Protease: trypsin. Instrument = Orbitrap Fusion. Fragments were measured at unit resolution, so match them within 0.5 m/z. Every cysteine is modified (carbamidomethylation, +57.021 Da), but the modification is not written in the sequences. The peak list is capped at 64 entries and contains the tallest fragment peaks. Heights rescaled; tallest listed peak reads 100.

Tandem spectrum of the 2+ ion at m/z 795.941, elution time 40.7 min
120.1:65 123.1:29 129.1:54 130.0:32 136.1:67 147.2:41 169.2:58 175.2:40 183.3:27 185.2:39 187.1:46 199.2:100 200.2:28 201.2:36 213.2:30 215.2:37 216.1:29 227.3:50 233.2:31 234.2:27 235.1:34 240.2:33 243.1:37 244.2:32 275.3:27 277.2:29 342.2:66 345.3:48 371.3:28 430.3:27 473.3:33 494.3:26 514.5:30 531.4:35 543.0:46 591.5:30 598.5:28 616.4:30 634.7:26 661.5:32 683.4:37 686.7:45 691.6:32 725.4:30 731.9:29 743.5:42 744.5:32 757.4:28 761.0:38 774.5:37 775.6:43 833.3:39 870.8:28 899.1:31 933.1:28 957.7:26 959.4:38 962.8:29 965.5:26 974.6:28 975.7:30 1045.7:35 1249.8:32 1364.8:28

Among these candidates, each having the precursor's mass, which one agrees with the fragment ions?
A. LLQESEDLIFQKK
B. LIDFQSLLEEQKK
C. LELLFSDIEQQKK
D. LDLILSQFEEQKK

It's B: LIDFQSLLEEQKK. For the b and y ions, the match counts are 4 for A, 9 for B, 6 for C and 5 for D.

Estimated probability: 0.99
Peak annotations: y1 147.2; y2 275.3; y5 661.5; y6 774.5; y8 974.6; y10 1249.8; y11 1364.8; b2 227.3; b3 342.2; y1-H2O 129.1; y6-NH3 757.4; a2 199.2; imm(F) 120.1